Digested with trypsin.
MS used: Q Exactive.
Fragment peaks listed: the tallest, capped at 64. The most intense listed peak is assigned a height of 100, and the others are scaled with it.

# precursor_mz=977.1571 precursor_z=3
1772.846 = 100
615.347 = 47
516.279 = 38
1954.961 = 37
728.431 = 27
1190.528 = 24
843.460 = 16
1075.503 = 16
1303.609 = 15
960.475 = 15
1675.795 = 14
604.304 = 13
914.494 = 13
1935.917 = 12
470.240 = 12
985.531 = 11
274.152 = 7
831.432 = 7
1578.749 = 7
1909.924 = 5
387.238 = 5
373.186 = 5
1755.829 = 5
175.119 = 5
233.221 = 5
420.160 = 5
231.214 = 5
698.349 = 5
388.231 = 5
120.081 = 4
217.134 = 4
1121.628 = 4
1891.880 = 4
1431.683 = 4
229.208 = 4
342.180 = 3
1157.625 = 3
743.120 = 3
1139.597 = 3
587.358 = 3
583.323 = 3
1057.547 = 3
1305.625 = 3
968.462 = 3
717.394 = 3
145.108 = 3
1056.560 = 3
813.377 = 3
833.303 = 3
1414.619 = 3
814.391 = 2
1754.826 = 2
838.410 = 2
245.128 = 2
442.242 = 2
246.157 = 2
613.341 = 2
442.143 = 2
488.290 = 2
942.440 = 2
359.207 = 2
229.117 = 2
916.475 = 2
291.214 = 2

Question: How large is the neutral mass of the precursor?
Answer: The value is 2928.449 Da, the product of (m/z − 1.00728) and 3.

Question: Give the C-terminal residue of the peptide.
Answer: Arginine [R].

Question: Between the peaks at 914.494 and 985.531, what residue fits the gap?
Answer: The peaks are 71.037 apart, matching alanine (A) with residue mass 71.037.

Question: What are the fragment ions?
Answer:
120.081,immonium F
145.108,cleaved tag
175.119,y1
217.134,int(PF-CO)
229.117,int(EV)
245.128,int(PF)
246.157,a1
274.152,b1
342.180,int(PPF)
373.186,int(PFQ)
387.238,b2
388.231,y3
470.240,int(PPFQ)
516.279,b3
583.323,int(PPFQI)
604.304,y5
615.347,b4
698.349,int(PPFQID)
717.394,y6
728.431,b5
831.432,y7
843.460,b6
914.494,b7
960.475,y8
985.531,b8
1056.560,b9
1075.503,y9
1139.597,b10-H2O
1157.625,b10
1190.528,y10
1303.609,y11
1431.683,y12
1578.749,y13
1675.795,y14
1754.826,y15-H2O
1755.829,y15-NH3
1772.846,y15

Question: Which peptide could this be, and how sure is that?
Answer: (+144.10)-EIEVLN(+0.98)AAATPPFQIDDENISENVR (confidence 99%)